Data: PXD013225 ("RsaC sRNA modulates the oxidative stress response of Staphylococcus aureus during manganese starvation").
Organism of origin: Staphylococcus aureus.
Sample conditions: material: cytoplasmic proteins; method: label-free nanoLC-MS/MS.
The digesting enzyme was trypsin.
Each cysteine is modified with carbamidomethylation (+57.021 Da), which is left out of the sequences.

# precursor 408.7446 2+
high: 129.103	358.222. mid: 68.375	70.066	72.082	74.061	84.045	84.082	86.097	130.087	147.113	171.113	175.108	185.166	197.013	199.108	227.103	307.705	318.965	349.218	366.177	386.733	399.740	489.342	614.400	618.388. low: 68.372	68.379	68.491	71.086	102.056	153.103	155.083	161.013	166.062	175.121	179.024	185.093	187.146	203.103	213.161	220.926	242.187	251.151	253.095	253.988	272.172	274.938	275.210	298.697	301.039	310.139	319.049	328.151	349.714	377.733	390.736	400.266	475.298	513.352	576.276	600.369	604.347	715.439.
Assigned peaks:
147.113	y1 +K
275.210	y2 +K
489.342	y4 +TL
618.388	y5 +E
715.439	y6 +P
358.222	y6^2+
199.108	b2 +TP
328.151	b3 +E
129.103	y1-H2O
130.087	y1-NH3
600.369	y5-H2O
349.218	y6-H2O^2+
349.714	y6-NH3^2+
310.139	b3-H2O
74.061	a1
171.113	a2
399.740	parent-H2O^2+
227.103	int PE
242.187	int LK
70.066	Imm-P
84.045	Imm-E-H2O
84.082	Imm-K-NH3
86.097	Imm-L/I
102.056	Imm-E
ID: TPETLKK (0.99)
Mods: none; Formula: C36H65N9O12; Error: -0.8 ppm; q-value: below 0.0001; Order not shown by the fragments: T4-L5